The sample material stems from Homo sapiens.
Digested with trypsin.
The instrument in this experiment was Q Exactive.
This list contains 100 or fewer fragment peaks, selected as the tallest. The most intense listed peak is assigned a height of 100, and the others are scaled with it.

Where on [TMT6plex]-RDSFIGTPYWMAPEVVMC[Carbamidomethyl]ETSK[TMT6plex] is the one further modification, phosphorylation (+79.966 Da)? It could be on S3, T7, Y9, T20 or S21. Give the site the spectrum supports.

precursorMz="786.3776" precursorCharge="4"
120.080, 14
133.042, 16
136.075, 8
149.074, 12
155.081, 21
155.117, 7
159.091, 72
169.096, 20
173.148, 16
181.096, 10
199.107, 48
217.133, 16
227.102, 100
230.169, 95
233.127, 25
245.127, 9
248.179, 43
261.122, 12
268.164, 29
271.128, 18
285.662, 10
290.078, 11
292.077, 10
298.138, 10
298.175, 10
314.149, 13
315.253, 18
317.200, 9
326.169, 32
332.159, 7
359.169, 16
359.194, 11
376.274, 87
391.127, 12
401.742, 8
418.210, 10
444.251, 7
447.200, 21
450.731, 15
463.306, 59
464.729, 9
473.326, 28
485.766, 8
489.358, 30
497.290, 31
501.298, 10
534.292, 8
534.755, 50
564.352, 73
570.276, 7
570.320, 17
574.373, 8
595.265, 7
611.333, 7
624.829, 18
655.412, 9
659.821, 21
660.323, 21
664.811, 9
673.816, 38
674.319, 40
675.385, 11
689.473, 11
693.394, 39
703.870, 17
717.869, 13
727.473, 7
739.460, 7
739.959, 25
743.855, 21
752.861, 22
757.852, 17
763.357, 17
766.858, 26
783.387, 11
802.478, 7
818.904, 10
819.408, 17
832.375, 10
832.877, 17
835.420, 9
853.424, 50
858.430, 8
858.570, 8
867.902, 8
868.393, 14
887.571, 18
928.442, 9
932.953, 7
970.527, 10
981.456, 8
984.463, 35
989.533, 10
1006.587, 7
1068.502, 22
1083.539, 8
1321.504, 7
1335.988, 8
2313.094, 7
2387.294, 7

When tested against b5++ at 464.729 and b5 at 928.442, the placement at S3 holds and the placement at T7 does not. Modification at S3 explains b5++ at 464.729 and b5 at 928.442; modification at Y9 does not. Fits S3, not T20: y3 at 564.352, y4 at 693.394 and y5 at 853.424. Assigned site S3: [TMT6plex]-RDS[Phospho]FIGTPYWMAPEVVMC[Carbamidomethyl]ETSK[TMT6plex].

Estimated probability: 99%
Interpreted peaks: {"376.274": "y1", "463.306": "y2", "564.352": "y3", "693.394": "y4", "853.424": "y5", "984.463": "y6", "1083.539": "y7", "501.298": "b2", "928.442": "b5", "464.729": "b5++", "673.816": "b9++", "766.858": "b10++", "832.375": "b11++", "867.902": "b12++", "675.385": "y4-H2O", "835.420": "y5-H2O", "418.210": "y5-H2O++", "570.320": "b3-H3PO4", "285.662": "b3-H3PO4++", "359.194": "b4-H3PO4++", "444.251": "b6-H3PO4++", "1068.502": "b7-H2O", "534.755": "b7-H2O++", "624.829": "b9-H3PO4++", "664.811": "b9-H2O++", "717.869": "b10-H3PO4++", "757.852": "b10-H2O++", "783.387": "b11-H3PO4++", "818.904": "b12-H3PO4++", "298.138": "internal-APE", "326.169": "internal-PEV", "391.127": "internal-C[Carbamidomethyl]ET", "447.200": "internal-PYW", "120.080": "imm. F", "133.042": "imm. C(cam)", "136.075": "imm. Y", "159.091": "imm. W", "230.169": "intact tag", "674.319": "b9++ isotope", "819.408": "b12-H3PO4++ isotope", "832.877": "b11++ isotope"}